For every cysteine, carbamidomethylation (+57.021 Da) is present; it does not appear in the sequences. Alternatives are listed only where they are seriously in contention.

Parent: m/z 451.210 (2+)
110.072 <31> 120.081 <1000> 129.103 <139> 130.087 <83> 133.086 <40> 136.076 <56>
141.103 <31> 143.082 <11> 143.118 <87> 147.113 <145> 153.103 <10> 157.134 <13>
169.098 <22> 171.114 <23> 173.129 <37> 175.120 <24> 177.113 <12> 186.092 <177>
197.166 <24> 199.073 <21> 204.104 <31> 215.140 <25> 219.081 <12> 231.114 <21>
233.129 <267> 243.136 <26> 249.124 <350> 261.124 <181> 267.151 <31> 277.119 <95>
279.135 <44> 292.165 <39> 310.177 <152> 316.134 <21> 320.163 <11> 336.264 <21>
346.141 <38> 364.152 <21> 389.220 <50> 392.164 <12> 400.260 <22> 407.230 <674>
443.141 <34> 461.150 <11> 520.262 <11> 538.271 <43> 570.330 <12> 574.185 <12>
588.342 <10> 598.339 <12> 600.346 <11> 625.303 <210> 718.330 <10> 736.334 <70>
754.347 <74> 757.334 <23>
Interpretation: FESMPYK (high)
Mods: none
Matched intensity: 74%
Cleavages seen: 6 of 6
Observed mass: 900.405 Da
Residues whose order the peaks leave open: none
Peak identities: y1 +K 147.113; y2 +Y 310.177; y3 +P 407.230; y4 +M 538.271; y5 +S 625.303; y6 +E 754.347; b2 +FE 277.119; b3 +S 364.152; y1-H2O 129.103; y1-NH3 130.087; y2-H2O 292.165; y3-H2O 389.220; y4-H2O 520.262; y4-NH3^2 261.124; y6-H2O 736.334; b3-H2O 346.141; a2 249.124; int. SM 219.081; int. SMP 316.134; int. MPY 392.164; F immonium 120.081; Y immonium 136.076

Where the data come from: Species sampled: Homo sapiens. Precursors were fragmented using HCD.